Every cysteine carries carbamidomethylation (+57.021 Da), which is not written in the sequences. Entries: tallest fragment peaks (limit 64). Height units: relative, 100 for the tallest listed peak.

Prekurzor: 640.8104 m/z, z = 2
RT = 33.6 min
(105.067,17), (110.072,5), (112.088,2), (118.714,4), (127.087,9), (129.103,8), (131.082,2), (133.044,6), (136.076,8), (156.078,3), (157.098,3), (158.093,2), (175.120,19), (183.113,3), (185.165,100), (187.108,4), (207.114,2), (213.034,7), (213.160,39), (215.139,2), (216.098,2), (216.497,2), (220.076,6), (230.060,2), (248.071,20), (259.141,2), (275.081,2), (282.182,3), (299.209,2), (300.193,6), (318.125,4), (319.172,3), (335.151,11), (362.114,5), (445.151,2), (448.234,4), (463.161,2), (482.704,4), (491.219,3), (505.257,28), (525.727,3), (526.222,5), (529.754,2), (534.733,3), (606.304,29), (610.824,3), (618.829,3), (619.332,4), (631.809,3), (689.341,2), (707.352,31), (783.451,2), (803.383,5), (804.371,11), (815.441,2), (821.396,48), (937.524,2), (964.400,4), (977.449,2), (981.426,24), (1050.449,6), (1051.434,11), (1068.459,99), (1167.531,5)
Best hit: LVSCNTTGLCR
Certainty: confident
Calculated mass: 1279.6013 Da | Precursor mass error: +3.9 ppm | Share of listed intensity explained: 85% | Protein's organism: Methanococcus maripaludis
Explained peaks: 112.088 -> imm(R-NH3), 133.044 -> imm(C(cam)), 158.093 -> y1-NH3, 175.120 -> y1, 185.165 -> a2, 187.108 -> int VS, 213.160 -> b2, 216.098 -> int NT, 220.076 -> int SC-CO, 230.060 -> int SC-H2O, 248.071 -> int SC, 275.081 -> int CN, 282.182 -> b3-H2O, 300.193 -> b3, 318.125 -> y2-NH3, 335.151 -> y2, 362.114 -> int SCN, 448.234 -> y3, 463.161 -> int SCNT, 482.704 -> y8-NH3(2+), 491.219 -> y8(2+), 505.257 -> y4, 525.727 -> y9-H2O(2+), 526.222 -> y9-NH3(2+), 534.733 -> y9(2+), 606.304 -> y5, 631.809 -> parent-H2O(2+), 689.341 -> y6-H2O, 707.352 -> y6, 803.383 -> y7-H2O, 804.371 -> y7-NH3, 821.396 -> y7, 964.400 -> y8-NH3, 981.426 -> y8, 1050.449 -> y9-H2O, 1051.434 -> y9-NH3, 1068.459 -> y9, 1167.531 -> y10

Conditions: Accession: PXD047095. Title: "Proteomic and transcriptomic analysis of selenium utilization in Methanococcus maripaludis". The material is from Methanococcus maripaludis. Sample conditions: strain: JJ (DSM 2067); genome: CP026606; material: cells; medium: McSe medium. The peptides result from digestion with trypsin. MS instrument: Q Exactive | fragmentation: HCD.